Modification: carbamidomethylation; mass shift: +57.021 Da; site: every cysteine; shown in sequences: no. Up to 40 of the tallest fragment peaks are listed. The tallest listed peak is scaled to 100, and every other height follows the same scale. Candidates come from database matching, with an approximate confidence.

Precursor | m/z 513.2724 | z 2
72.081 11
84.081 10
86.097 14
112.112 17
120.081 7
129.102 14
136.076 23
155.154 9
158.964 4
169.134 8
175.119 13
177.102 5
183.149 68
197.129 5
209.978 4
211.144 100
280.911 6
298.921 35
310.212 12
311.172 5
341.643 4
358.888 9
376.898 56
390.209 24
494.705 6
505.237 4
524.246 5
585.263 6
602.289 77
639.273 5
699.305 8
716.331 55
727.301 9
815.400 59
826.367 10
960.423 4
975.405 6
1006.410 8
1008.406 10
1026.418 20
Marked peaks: b2 (211.144), y5 (602.289), a2 (183.149), y7 (815.400), y6 (716.331), y3 (390.209), a1 (112.112), immonium L/I (86.097), y1 (175.119), b3 (310.212), immonium V (72.081), y6-NH3 (699.305), y5-NH3 (585.263), internal VNP (311.172), y4 (505.237)
Top hit: [+26.0157]-LAVNPDTNR [low]; or [+26.0157]-IAVNPDTNR [low]
These differ only by I and L, which have the same mass.

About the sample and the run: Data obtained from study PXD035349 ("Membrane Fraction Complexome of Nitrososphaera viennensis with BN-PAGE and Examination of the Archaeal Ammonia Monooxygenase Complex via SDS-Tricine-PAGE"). Sample source (organism): Nitrososphaera viennensis EN76. Sample conditions: strain: EN76; material: membrane fraction; medium: freshwater medium with ammonium chloride and pyruvate; setting: continuous bioreactor culture; extract: n-dodecyl-beta-D-maltoside solubilised membrane proteins, gel bands. Protease for the digest: trypsin. Run on Q Exactive HF. Where isotope peaks gave a fragment's charge, it was converted to its singly charged m/z.